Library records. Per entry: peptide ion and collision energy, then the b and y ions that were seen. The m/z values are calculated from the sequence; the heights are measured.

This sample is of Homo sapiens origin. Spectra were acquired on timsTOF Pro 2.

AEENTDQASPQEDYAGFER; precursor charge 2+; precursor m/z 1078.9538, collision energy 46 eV
(508.251 | 841) [y4], (579.289 | 761) [y5], (660.247 | 427) [b6], (742.352 | 507) [y6], (788.306 | 667) [b7], (857.379 | 1000) [y7], (859.343 | 623) [b8], (946.375 | 623) [b9],
(986.421 | 688) [y8], (1114.480 | 688) [y9], (1211.533 | 898) [y10], (1298.565 | 471) [y11], (1300.529 | 623) [b12], (1369.602 | 717) [y12], (1612.687 | 420) [y14]

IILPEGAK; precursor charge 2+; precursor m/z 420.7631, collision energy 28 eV
(275.171 | 643) [y3], (404.214 | 613) [y4], (501.267 | 1000) [y5], (614.351 | 498) [y6], (727.435 | 148) [y7]

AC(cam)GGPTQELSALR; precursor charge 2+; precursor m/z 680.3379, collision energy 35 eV
(346.118 | 774) [b4], (359.240 | 1000) [y3], (446.272 | 467) [y4], (559.356 | 562) [y5], (688.399 | 445) [y6], (801.320 | 657) [b8], (816.457 | 767) [y7], (917.505 | 562) [y8],
(1014.558 | 555) [y9], (1128.601 | 365) [y11]